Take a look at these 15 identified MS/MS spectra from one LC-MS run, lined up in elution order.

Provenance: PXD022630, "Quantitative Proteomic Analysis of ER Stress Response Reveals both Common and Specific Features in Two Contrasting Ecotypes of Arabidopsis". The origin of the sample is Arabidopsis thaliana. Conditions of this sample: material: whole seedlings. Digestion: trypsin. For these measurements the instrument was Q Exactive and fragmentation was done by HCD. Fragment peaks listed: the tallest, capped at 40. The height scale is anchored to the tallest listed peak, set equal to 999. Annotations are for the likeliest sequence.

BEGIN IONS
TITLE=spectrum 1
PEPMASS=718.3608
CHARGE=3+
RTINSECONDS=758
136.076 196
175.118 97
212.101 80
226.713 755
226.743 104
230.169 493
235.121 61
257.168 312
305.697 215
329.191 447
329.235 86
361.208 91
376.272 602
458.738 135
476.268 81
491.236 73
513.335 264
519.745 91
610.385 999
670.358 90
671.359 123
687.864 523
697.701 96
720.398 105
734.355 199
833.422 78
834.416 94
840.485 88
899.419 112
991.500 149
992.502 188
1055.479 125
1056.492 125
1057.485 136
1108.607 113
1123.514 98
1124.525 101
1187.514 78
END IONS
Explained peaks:
376.272 → y1 +K[TMT6plex]
513.335 → y2 +H
257.168 → y2++
610.385 → y3 +P
305.697 → y3++
476.268 → b2 +[TMT6plex]-M[Oxidation]V
734.355 → b4 +EE
1055.479 → b7 +YTG
361.208 → y4-NH3++
670.358 → b4-CH4SO
833.422 → b5-CH4SO
136.076 → Y immonium
230.169 → intact tag
1056.492 → b7 M+1
1057.485 → b7 M+2
Peptide candidates:
#1 [TMT6plex]-M[Oxidation]VEEYTGMQTQPHK[TMT6plex] | 0.90
Intensity explained: 51%; Bond coverage: 6 of 13

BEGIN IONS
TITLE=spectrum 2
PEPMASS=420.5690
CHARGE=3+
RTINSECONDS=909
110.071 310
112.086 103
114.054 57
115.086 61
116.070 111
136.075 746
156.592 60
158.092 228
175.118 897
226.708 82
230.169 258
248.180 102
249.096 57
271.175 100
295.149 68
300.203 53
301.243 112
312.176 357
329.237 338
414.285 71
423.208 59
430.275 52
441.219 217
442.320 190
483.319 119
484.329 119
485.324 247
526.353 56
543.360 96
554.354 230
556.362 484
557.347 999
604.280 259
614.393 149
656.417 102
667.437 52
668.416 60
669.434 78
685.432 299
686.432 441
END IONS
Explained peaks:
175.118 → y1 +R
312.176 → y2 +H
156.592 → y2++
441.219 → y3 +E
604.280 → y4 +Y
329.237 → b1 +[TMT6plex]-V
442.320 → b2 +L
557.347 → b3 +D
656.417 → b4 +V
158.092 → y1-NH3
295.149 → y2-NH3
423.208 → y3-H2O
301.243 → a1
110.071 → H immonium
112.086 → R-NH3 immonium
136.075 → Y immonium
230.169 → intact tag
Peptide candidates:
#1 [TMT6plex]-VLDVYEHR | 0.99
Intensity explained: 63%; Bond coverage: 7 of 7

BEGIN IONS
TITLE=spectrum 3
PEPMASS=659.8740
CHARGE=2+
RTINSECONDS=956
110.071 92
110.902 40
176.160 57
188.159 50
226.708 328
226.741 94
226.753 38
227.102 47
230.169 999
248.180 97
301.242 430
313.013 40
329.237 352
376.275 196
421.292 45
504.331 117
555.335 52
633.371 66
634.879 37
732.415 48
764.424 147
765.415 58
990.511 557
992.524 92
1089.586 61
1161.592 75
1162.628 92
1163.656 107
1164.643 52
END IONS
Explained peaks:
376.275 → y1 +K[TMT6plex]
504.331 → y2 +Q
633.371 → y3 +E
764.424 → y4 +M
990.511 → y6 +PE
329.237 → b1 +[TMT6plex]-V
555.335 → b3 +PE
301.242 → a1
227.102 → int(PE)
230.169 → intact tag
765.415 → y4 M+1
Peptide candidates:
#1 [TMT6plex]-VPEMEQK[TMT6plex] | 0.99
Intensity explained: 68%; Bond coverage: 5 of 6

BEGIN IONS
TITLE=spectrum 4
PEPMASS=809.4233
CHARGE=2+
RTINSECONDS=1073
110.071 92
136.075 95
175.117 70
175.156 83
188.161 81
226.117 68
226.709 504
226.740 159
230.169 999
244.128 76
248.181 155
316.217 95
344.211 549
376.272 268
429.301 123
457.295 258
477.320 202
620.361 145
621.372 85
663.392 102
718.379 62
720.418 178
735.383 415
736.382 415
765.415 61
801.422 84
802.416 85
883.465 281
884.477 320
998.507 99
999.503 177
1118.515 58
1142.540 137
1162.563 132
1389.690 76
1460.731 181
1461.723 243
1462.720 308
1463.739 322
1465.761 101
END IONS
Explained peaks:
376.272 → y1 +K[TMT6plex]
477.320 → y2 +T
663.392 → y4 +GE
720.418 → y5 +G
883.465 → y6 +Y
998.507 → y7 +D
344.211 → b1 +[TMT6plex]-N
457.295 → b2 +L
620.361 → b3 +Y
735.383 → b4 +D
316.217 → a1
429.301 → a2
136.075 → Y immonium
230.169 → intact tag
621.372 → b3 M+1
Peptide candidates:
#1 [TMT6plex]-NLYDYGGETK[TMT6plex] | 0.99
Intensity explained: 49%; Bond coverage: 8 of 9

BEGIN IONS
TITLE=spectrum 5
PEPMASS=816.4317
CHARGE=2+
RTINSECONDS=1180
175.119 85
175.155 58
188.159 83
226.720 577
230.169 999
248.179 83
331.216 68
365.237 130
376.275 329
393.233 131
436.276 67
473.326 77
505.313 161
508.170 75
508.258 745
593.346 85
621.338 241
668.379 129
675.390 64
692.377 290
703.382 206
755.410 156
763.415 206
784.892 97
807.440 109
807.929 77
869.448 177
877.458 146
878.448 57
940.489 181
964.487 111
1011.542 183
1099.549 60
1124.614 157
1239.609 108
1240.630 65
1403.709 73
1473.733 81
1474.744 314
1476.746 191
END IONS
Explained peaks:
376.275 → y1 +K[TMT6plex]
505.313 → y2 +E
668.379 → y3 +Y
755.410 → y4 +S
869.448 → y5 +N
940.489 → y6 +A
1124.614 → y8 +LA
393.233 → b1 +[TMT6plex]-Y
508.258 → b2 +D
621.338 → b3 +L
692.377 → b4 +A
763.415 → b5 +A
877.458 → b6 +N
964.487 → b7 +S
365.237 → a1
593.346 → a3
807.440 → prec-H2O++
807.929 → prec-NH3++
230.169 → intact tag
878.448 → b6 M+1
Peptide candidates:
#1 [TMT6plex]-YDLAANSYEK[TMT6plex] | 0.99
Intensity explained: 64%; Bond coverage: 9 of 9

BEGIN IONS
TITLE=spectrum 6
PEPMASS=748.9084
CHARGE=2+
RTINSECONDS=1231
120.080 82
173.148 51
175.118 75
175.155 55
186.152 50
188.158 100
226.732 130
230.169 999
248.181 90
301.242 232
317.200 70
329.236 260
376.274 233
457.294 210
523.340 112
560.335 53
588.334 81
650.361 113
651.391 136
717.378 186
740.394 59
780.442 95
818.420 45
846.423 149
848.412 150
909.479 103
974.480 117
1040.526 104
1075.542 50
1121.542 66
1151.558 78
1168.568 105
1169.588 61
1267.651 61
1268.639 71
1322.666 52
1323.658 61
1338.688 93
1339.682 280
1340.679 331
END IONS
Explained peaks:
376.274 → y1 +K[TMT6plex]
523.340 → y2 +F
651.391 → y3 +Q
780.442 → y4 +E
909.479 → y5 +E
1040.526 → y6 +M
1168.568 → y7 +Q
329.236 → b1 +[TMT6plex]-V
457.294 → b2 +Q
588.334 → b3 +M
717.378 → b4 +E
846.423 → b5 +E
974.480 → b6 +Q
1121.542 → b7 +F
1151.558 → y7-NH3
301.242 → a1
560.335 → a3
818.420 → a5
740.394 → prec-NH3++
120.080 → F immonium
230.169 → intact tag
1169.588 → y7 M+1
Peptide candidates:
#1 [TMT6plex]-VQMEEQFK[TMT6plex] | 0.99
Intensity explained: 65%; Bond coverage: 7 of 7
Probably co-isolated: [TMT6plex]-SIESSDLNFTR, charge 2, m/z 749.39; its peaks: y1 175.118, y5 650.361, b6 848.412, b8 1075.542, b10 1323.658

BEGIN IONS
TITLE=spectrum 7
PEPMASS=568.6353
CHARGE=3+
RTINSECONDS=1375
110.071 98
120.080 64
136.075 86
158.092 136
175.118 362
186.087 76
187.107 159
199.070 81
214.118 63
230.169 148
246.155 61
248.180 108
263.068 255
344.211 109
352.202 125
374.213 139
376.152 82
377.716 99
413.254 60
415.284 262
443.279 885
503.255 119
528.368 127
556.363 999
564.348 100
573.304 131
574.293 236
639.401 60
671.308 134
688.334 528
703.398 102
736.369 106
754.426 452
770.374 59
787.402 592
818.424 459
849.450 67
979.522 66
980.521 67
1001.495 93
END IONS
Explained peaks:
175.118 → y1 +R
246.155 → y2 +A
374.213 → y3 +Q
503.255 → y4 +E
574.293 → y5 +A
688.334 → y6 +N
787.402 → y7 +V
1001.495 → y9 +DV
344.211 → b2 +[TMT6plex]-GG
443.279 → b3 +V
556.363 → b4 +I
703.398 → b5 +M[Oxidation]
818.424 → b6 +D
158.092 → y1-NH3
671.308 → y6-NH3
770.374 → y7-NH3
639.401 → b5-CH4SO
754.426 → b6-CH4SO
415.284 → a3
528.368 → a4
186.087 → int(NA)
214.118 → int(VN)
263.068 → int(M[Oxidation]D)
376.152 → int(IM[Oxidation]D)
230.169 → intact tag
Peptide candidates:
#1 [TMT6plex]-GGVIM[Oxidation]DVVNAEQAR | 0.99
Intensity explained: 82%; Bond coverage: 12 of 13

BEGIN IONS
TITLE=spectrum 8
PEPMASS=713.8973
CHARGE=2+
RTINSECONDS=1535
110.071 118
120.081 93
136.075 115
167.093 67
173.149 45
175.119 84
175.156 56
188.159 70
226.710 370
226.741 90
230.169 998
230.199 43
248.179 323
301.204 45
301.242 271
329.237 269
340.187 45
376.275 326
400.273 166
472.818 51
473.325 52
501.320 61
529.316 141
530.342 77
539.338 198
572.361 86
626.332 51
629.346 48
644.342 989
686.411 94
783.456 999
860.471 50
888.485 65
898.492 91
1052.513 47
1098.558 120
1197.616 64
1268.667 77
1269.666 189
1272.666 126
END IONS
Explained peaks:
376.275 → y1 +K[TMT6plex]
539.338 → y2 +Y
686.411 → y3 +F
783.456 → y4 +P
898.492 → y5 +D
1098.558 → y7 +AE
329.237 → b1 +[TMT6plex]-V
400.273 → b2 +A
529.316 → b3 +E
644.342 → b4 +D
626.332 → b4-H2O
301.242 → a1
501.320 → a3
120.081 → F immonium
136.075 → Y immonium
230.169 → intact tag
Peptide candidates:
#1 [TMT6plex]-VAEDPFYK[TMT6plex] | 0.99
Intensity explained: 69%; Bond coverage: 7 of 7

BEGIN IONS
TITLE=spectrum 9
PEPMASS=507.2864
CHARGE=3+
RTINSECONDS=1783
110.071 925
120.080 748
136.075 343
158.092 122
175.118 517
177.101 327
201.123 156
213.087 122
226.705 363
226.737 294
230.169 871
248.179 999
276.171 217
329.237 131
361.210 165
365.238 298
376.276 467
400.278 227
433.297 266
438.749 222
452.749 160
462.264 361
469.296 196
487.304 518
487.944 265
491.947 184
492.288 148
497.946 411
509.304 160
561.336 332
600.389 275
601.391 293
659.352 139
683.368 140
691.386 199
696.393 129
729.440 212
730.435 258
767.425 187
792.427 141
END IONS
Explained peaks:
175.118 → y1 +R
462.264 → y4 +SSL
561.336 → y5 +V
329.237 → b1 +[TMT6plex]-V
400.278 → b2 +A
487.304 → b3 +S
600.389 → b4 +L
729.440 → b5 +E
158.092 → y1-NH3
469.296 → b3-H2O
230.169 → intact tag
Peptide candidates:
#1 [TMT6plex]-VASLETEVSSLR | 0.99
Intensity explained: 30%; Bond coverage: 8 of 11

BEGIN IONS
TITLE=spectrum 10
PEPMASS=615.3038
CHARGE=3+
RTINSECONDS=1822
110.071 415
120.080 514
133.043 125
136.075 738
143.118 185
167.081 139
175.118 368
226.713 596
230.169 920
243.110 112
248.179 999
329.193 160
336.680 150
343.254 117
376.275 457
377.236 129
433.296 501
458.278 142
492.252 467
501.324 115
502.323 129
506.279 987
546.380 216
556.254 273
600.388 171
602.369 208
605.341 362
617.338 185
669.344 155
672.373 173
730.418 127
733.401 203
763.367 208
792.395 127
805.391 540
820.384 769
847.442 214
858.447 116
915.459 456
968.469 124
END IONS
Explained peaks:
175.118 → y1 +R
556.254 → y4 +YAM[Oxidation]
669.344 → y5 +L
377.236 → b1 +[TMT6plex]-F
506.279 → b2 +E
763.367 → b4 +PC[Carbamidomethyl]
820.384 → b5 +G
329.193 → y3-CH4SO
492.252 → y4-CH4SO
605.341 → y5-CH4SO
733.401 → y6-CH4SO
847.442 → y7-CH4SO
915.459 → b6-H2O
792.395 → a5
120.080 → F immonium
133.043 → C(cam) immonium
136.075 → Y immonium
230.169 → intact tag
Peptide candidates:
#1 [TMT6plex]-FEPC[Carbamidomethyl]GLNQLYAM[Oxidation]R | 0.99
Intensity explained: 55%; Bond coverage: 7 of 12

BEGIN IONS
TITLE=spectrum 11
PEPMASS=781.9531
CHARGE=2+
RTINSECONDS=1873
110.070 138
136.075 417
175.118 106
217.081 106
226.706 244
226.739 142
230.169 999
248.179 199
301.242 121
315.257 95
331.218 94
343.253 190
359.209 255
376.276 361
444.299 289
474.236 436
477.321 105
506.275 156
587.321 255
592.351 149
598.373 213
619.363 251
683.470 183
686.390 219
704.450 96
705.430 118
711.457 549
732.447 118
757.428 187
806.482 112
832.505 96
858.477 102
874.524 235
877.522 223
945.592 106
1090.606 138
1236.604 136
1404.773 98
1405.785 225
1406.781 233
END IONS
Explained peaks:
376.276 → y1 +K[TMT6plex]
592.351 → y3 +SE
705.430 → y4 +L
806.482 → y5 +T
877.522 → y6 +A
359.209 → b1 +[TMT6plex]-E
474.236 → b2 +D
587.321 → b3 +L
686.390 → b4 +V
757.428 → b5 +A
858.477 → b6 +T
331.218 → a1
230.169 → intact tag
Peptide candidates:
#1 [TMT6plex]-EDLVATLSEK[TMT6plex] | 0.99
Intensity explained: 41%; Bond coverage: 8 of 9

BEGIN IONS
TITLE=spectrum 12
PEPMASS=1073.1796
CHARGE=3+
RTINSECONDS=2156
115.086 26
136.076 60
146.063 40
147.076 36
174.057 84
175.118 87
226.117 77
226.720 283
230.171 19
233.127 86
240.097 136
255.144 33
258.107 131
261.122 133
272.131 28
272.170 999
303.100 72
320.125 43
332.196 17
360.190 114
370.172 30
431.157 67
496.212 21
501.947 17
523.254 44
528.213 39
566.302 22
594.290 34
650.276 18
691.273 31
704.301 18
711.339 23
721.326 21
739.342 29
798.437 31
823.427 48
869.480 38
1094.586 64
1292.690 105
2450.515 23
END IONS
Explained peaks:
175.118 → y1 +R
272.170 → y2 +P
798.437 → y8
869.480 → y9 +A
1094.586 → y11 +PQ
1292.690 → y13 +PT
174.057 → b1 +[Acetyl]-M
303.100 → b2 +E
431.157 → b3 +Q
528.213 → b4 +P
691.273 → b5 +Y
255.144 → y2-NH3
370.172 → y3-NH3
146.063 → a1
226.117 → int(QP)
233.127 → int(PY-CO)
240.097 → int(EQ-H2O)
258.107 → int(EQ)
261.122 → int(PY)
360.190 → int(PYV)
523.254 → int(PYVY)
594.290 → int(PYVYA)
136.076 → Y immonium
Peptide candidates:
#1 [Acetyl]-MEQPYVYAYPQGSGPSGAPTPQAGGVVVDPR | 0.90
Intensity explained: 79%; Bond coverage: 11 of 30; Source protein: (thale cress) hypothetical protein (AXX17_At5g00840, A0A178UDF3); Location: 1-31; Taxon: Arabidopsis thaliana

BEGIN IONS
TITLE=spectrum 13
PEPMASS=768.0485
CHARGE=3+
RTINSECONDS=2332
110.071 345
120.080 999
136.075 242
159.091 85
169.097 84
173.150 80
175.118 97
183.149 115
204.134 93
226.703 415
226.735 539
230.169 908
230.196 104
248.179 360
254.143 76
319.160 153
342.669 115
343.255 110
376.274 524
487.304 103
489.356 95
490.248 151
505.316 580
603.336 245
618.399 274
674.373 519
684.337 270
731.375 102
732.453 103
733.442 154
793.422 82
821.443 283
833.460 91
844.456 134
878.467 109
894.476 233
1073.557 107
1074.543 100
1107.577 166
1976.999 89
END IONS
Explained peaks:
376.274 → y1 +K[TMT6plex]
505.316 → y2 +E
618.399 → y3 +I
732.453 → y4 +N
684.337 → y10++
490.248 → b2 +[TMT6plex]-ME
603.336 → b3 +L
674.373 → b4 +A
821.443 → b5 +F
878.467 → b6 +G
487.304 → y2-H2O
120.080 → F immonium
230.169 → intact tag
Peptide candidates:
#1 [TMT6plex]-MELAFGGNDDSGFNIEK[TMT6plex] | 0.99
Intensity explained: 54%; Bond coverage: 10 of 16

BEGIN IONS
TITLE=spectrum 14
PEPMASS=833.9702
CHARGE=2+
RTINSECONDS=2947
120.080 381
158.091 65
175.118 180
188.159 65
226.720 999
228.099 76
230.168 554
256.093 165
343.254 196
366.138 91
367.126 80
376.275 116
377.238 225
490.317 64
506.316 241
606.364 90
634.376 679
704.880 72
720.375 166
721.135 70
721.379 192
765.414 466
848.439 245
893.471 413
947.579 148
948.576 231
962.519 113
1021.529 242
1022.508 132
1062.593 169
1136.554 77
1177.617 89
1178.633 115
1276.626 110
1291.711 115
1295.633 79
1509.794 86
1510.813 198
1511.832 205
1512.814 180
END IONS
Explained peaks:
175.118 → y1 +R
947.579 → y8
1062.593 → y9 +D
1177.617 → y10 +D
377.238 → b1 +[TMT6plex]-F
490.317 → b2 +I
720.375 → b4 +DD
848.439 → b5 +Q
158.091 → y1-NH3
120.080 → F immonium
230.168 → intact tag
1178.633 → y10 M+1
Peptide candidates:
#1 [TMT6plex]-FIDDQILTLGFR | 0.99
Intensity explained: 29%; Bond coverage: 6 of 11

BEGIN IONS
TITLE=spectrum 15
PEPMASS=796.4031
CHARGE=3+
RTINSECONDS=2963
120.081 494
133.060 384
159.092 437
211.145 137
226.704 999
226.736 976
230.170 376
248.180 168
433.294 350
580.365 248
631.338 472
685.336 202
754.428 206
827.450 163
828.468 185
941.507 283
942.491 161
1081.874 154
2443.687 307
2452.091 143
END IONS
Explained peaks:
433.294 → y2 +GK[TMT6plex]
580.365 → y3 +F
754.428 → y5 +SS
631.338 → b3 +[TMT6plex]-NWT
827.450 → b5 +PV
941.507 → b6 +N
120.081 → F immonium
159.092 → W immonium
230.170 → intact tag
Peptide candidates:
#1 [TMT6plex]-NWTPVNWEETFSSFGK[TMT6plex] | 0.90
Intensity explained: 44%; Bond coverage: 6 of 15; Source protein: Beta-hexosaminidase 1 (HEXO1, A7WM73); Location: 374-389; Taxon: Arabidopsis thaliana